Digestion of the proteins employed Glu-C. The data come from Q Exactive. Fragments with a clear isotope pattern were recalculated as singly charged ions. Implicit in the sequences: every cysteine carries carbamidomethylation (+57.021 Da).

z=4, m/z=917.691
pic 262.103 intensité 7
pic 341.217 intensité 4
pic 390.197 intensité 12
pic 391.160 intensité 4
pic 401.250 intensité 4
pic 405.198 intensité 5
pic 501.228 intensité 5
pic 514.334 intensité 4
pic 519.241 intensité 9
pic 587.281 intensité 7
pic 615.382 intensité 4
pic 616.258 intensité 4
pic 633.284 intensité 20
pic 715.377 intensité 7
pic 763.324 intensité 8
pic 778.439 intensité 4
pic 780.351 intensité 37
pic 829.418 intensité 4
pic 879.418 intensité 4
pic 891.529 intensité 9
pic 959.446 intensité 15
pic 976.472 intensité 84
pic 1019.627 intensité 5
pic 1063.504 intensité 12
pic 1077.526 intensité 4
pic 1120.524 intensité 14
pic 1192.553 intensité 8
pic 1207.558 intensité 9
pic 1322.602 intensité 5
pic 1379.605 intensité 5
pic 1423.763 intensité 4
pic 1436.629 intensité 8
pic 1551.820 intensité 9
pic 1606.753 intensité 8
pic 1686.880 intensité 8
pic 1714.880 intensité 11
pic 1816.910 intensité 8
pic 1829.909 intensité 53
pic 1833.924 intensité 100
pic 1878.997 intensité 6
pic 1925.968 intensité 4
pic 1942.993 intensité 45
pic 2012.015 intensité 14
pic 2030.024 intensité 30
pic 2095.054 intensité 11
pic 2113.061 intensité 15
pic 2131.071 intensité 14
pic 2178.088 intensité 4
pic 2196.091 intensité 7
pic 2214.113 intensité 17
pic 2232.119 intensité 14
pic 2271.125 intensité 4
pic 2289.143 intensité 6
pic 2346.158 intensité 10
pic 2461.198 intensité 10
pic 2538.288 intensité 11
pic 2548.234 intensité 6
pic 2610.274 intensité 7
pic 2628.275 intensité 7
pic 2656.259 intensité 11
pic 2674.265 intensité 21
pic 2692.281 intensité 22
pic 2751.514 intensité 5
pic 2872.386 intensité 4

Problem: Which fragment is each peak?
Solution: {"y2": 262.10, "y3": 390.20, "internal FNE": 391.16, "b4": 401.25, "y4-H2O": 501.23, "b5": 514.33, "y4": 519.24, "internal PVFNE": 587.28, "b6": 615.38, "y5-NH3": 616.26, "y5": 633.28, "internal PVFNEK": 715.38, "y6-NH3": 763.32, "b7": 778.44, "y6": 780.35, "y7": 879.42, "b8": 891.53, "y8-NH3": 959.45, "y8": 976.47, "b9": 1019.63, "y9": 1063.50, "y10": 1120.52, "y11": 1207.56, "y13": 1379.61, "b13": 1423.76, "y14": 1436.63, "b14": 1551.82, "a15": 1686.88, "b15": 1714.88, "b16": 1829.91, "b17-CH4SO": 1879.00, "b17-NH3": 1925.97, "b17": 1942.99, "b18-H2O": 2012.02, "b18": 2030.02, "b19-H2O": 2113.06, "b19": 2131.07, "b20-H2O": 2214.11, "b20": 2232.12, "b21-H2O": 2271.13, "b21": 2289.14, "b22": 2346.16, "b23": 2461.20, "b24": 2548.23, "b26-CH4SO": 2628.28, "b26-H2O": 2674.27, "b26": 2692.28}

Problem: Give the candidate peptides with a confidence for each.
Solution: SKGKITYLKGEAM(ox)QYDLSTTGGN(deam)SGSPVFNEKNE
Estimated confidence: almost certain, 98%

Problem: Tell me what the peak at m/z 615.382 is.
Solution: The peak at m/z 615.382 is the ion b6, which here means the first 6 residues (SKGKIT), charge 1+.

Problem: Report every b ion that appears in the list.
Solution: b4, b5, b6, b7, b8, b9, b13, b14, b15, b16, b17, b18, b19, b20, b21, b22, b23, b24 and b26.